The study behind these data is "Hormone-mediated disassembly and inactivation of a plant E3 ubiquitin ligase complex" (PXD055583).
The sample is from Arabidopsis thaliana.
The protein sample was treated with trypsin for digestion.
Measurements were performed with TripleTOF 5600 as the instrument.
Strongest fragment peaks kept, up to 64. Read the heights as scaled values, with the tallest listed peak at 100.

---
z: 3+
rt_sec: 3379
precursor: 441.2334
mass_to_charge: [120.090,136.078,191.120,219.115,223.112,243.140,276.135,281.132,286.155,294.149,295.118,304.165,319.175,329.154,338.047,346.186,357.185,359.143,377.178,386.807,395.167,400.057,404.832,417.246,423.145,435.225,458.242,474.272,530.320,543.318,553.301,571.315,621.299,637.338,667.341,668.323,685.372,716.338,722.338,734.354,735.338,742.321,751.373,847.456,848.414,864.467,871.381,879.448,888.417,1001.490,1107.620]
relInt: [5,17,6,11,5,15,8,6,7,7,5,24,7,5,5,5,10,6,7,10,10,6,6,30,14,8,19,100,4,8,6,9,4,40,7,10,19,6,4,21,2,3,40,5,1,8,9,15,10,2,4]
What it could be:
  LENTLNYGLER [99%]
Modified residues: none; Formula: C57H92N16O20; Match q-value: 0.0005
Peaks accounted for: y2 (304.165), y3 (417.246), y4 (474.272), y5 (637.338), y5 2+ (319.175), y7 (864.467), b2 (243.140), b5 (571.315), y2-H2O (286.155), y6-NH3 (734.354), b5-H2O (553.301), b8-NH3 (888.417), a5 (543.318), imm Y (136.078)